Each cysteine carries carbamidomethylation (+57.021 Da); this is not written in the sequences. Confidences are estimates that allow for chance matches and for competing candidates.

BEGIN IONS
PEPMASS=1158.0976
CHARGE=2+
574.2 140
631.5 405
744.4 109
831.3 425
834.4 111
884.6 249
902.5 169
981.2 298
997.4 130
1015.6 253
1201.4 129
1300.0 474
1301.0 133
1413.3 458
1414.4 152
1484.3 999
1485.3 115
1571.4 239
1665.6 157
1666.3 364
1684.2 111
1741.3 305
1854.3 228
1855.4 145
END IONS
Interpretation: [+42.0106]-MFLVDWFYGVLASLGLWQK
Reliability: 99%
Theoretical neutral mass: 2314.1860 Da; Precursor error: -2.3 ppm; Matched intensity: 38%; Cleavages seen: 9 of 18; Measured neutral mass: 2314.181 Da; Order not shown by the fragments: M1-W6, Y8-G9, L16-K19
Peak annotations:
  574.2 y4
  631.5 y5
  744.4 y6
  831.3 y7
  834.4 b6
  884.6 y8-H2O
  902.5 y8
  981.2 b7
  997.4 y9-H2O
  1015.6 y9
  1201.4 b9

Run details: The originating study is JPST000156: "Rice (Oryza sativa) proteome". Taxon: Oryza sativa. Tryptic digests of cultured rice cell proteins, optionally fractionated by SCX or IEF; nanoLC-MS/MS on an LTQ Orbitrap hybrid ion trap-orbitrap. Protease for the digest: trypsin. Instrument for these spectra: LTQ Orbitrap. Fragment masses are of low resolution, good to about 0.5 m/z.